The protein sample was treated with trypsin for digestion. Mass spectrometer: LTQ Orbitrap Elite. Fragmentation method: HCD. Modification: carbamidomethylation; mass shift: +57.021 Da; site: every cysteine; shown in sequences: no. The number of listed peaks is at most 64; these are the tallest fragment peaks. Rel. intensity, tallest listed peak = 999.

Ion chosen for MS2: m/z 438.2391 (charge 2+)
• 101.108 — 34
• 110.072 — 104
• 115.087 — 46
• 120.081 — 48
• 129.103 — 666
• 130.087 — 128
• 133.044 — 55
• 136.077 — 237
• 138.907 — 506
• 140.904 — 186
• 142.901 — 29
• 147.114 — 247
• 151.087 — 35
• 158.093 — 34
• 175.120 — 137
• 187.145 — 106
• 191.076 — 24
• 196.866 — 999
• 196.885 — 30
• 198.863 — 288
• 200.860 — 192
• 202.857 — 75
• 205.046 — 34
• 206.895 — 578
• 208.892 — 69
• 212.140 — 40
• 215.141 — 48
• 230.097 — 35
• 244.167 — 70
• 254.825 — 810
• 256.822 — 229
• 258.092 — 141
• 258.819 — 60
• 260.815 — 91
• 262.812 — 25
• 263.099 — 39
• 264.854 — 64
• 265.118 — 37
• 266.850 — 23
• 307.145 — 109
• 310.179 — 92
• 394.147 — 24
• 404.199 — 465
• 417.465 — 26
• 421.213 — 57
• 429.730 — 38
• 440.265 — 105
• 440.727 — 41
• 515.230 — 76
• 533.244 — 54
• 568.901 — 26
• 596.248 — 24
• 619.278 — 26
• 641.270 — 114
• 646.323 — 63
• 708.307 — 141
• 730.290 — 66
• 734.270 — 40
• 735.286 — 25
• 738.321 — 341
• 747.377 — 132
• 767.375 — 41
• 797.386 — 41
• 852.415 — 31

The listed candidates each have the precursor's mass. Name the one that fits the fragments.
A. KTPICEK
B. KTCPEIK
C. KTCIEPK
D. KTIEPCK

Result: D, KTIEPCK. Matching b and y ions: 3 for A, 3 for B, 4 for C and 6 for D.

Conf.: high
Matched peaks:
| m/z | ion |
|---|---|
| 101.108 | a1 |
| 129.103 | y1-18 |
| 130.087 | y1-17 |
| 133.044 | Imm-C(cam) |
| 147.114 | y1 |
| 212.140 | b2-18 |
| 307.145 | y2 |
| 404.199 | y3 |
| 429.730 | prec-17^2+ |
| 515.230 | y4-18 |
| 533.244 | y4 |
| 646.323 | y5 |
| 747.377 | y6 |